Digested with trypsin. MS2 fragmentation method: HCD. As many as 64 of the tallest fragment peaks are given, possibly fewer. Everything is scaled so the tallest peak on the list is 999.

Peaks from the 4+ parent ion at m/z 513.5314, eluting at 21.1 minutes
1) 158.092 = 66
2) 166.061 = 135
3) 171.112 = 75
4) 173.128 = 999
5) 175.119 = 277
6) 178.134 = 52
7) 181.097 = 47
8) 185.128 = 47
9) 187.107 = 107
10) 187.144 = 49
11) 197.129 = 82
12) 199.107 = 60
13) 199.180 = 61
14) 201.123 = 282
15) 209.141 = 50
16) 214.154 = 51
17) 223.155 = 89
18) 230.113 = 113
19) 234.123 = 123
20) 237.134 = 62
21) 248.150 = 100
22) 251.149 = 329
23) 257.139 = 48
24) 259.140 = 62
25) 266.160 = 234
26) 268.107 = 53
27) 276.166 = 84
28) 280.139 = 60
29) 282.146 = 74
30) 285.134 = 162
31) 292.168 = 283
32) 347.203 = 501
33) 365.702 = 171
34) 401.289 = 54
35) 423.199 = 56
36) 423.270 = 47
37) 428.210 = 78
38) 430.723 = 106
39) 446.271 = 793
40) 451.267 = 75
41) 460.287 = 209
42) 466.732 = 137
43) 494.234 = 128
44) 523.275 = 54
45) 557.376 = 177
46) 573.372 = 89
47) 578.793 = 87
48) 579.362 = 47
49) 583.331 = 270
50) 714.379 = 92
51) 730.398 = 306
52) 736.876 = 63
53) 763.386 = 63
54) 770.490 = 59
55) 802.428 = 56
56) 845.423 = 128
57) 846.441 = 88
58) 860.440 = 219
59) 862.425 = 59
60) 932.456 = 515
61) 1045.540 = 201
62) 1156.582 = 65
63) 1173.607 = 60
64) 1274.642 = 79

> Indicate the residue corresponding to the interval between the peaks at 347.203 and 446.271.
A gap of 99.068 fits valine (V), residue mass 99.068.

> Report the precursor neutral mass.
Mass (neutral) 2050.096 Da, computed as (m/z − 1.00728) × 4.

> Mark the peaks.
175.12  y1
276.17  y2
347.20  y3
446.27  y4
583.33  y5
292.17  y5++
730.40  y6
365.70  y6++
845.42  y7
932.46  y8
466.73  y8++
1045.54  y9
523.28  y9++
1173.61  y10
1274.64  y11
736.88  y13++
201.12  b2
451.27  b4
579.36  b5
158.09  y1-NH3
259.14  y2-NH3
1156.58  y10-NH3
578.79  y10-NH3++
173.13  a2
423.27  a4
171.11  VA internal
181.10  PT-H2O internal
199.11  PT internal
209.14  HV-CO internal
223.16  LH-CO internal
230.11  TQ internal
237.13  HV internal
251.15  LH internal
257.14  FH-CO internal
266.16  HK internal
285.13  FH internal
428.21  PTTQ internal

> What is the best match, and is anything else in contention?
SLLHKPTTQISDFHVATR
Chance of being right: 99%

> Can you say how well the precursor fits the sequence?
That is an error of +0.3 ppm, since the calculated m/z is 513.5313.

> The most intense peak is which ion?
m/z 173.128 is due to a2, that is, the first 2 residues (SL), charge 1+, minus CO.

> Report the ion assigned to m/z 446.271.
Ion: y4. m/z: 446.271. Corresponds to the last 4 residues (VATR), charge 1+.